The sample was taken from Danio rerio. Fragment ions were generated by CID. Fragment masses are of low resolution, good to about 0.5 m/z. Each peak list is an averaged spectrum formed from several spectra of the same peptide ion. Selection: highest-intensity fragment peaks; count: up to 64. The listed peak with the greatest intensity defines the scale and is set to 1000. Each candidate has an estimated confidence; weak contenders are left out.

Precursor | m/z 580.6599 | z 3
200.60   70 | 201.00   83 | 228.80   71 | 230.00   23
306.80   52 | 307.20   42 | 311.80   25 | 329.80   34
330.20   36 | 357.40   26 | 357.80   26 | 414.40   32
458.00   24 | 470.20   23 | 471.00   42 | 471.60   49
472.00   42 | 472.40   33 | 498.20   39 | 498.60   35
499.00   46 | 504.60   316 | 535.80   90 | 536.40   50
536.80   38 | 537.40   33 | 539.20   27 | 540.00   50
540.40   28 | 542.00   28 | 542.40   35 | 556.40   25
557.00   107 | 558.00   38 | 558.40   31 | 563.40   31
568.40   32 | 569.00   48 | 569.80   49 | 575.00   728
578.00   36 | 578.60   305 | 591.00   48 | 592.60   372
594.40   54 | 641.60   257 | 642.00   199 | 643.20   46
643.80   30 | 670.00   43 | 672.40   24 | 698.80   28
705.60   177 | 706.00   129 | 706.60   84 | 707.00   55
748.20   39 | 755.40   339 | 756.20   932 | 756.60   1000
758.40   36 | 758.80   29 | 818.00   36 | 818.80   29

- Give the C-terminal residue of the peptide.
  Arginine (R)

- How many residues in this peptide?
  Length: 15 residues.

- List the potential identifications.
  DITQVIQDITNVKPR 99%

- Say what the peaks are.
  201.00 is a2+ or y3++, 330.20 is b3+, 504.60 is y13+++ or b9-H2O++, 535.80 is y9++, 557.00 is b5+, 558.00 is b5+ isotope, 575.00 is precursor-H2O+++, 592.60 is y10++, 641.60 is y11++, 706.00 is y12++, 756.60 is y13++

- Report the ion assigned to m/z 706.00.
  m/z 706.00 is identified as y12++, representing the last 12 residues (QVIQDITNVKPR), charge 2+.